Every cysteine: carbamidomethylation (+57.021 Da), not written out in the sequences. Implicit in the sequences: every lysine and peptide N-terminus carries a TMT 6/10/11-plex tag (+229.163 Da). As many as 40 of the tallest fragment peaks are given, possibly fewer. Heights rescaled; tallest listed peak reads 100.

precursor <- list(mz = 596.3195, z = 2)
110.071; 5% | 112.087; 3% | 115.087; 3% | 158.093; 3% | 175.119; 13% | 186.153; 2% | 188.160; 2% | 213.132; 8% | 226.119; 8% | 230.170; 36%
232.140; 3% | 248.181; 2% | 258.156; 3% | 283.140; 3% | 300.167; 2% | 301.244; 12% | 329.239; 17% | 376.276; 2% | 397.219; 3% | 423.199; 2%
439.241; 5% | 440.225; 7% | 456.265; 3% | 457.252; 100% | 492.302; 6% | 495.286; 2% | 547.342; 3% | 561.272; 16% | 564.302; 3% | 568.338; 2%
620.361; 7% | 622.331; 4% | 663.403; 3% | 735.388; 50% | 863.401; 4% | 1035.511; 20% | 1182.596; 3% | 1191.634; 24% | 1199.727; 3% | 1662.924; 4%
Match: VYQDPQGR - 99%
Modifications: only the fixed ones
Molecular formula: C49[13C]4H83N14[15N]O16
Theoretical neutral mass: 1190.6247 Da
Error: -0.2 ppm
Backbone bonds with an ion: 6 of 7
Source protein: DNA damage-binding protein 1 (DDB1, Q16531)
Location: 181-188
Residues the ladder does not order: P5-Q6
Identified fragments:
110.071; 5% = ? | 112.087; 3% = imm R-NH3 | 115.087; 3% = ? | 158.093; 3% = y1-NH3 | 175.119; 13% = y1 | 186.153; 2% = ? | 188.160; 2% = ? | 213.132; 8% = ? | 226.119; 8% = internal PQ | 230.170; 36% = intact tag
232.140; 3% = y2 | 248.181; 2% = ? | 258.156; 3% = ? | 283.140; 3% = internal PQG | 300.167; 2% = ? | 301.244; 12% = a1 | 329.239; 17% = b1 | 376.276; 2% = ? | 397.219; 3% = ? | 423.199; 2% = y7-H2O²⁺
439.241; 5% = y4-H2O | 440.225; 7% = y4-NH3 | 456.265; 3% = ? | 457.252; 100% = y4 | 492.302; 6% = b2 | 495.286; 2% = ? | 547.342; 3% = ? | 561.272; 16% = ? | 564.302; 3% = ? | 568.338; 2% = ?
620.361; 7% = b3 | 622.331; 4% = ? | 663.403; 3% = ? | 735.388; 50% = b4 | 863.401; 4% = y7 | 1035.511; 20% = ? | 1182.596; 3% = ? | 1191.634; 24% = precursor | 1199.727; 3% = ? | 1662.924; 4% = ?

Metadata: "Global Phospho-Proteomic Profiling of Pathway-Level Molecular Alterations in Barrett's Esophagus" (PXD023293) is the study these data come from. The material is from Homo sapiens. Recorded for this sample: material: esophageal biopsy; multiplexed: Barrett's esophagus, paired adjacent normal and non-Barrett's control biopsies. The protein sample was treated with trypsin for digestion. The mass spectrometer was Q Exactive HF-X. These are deconvoluted peaks, so an ion of higher charge, the precursor included, can appear at its 1+ m/z.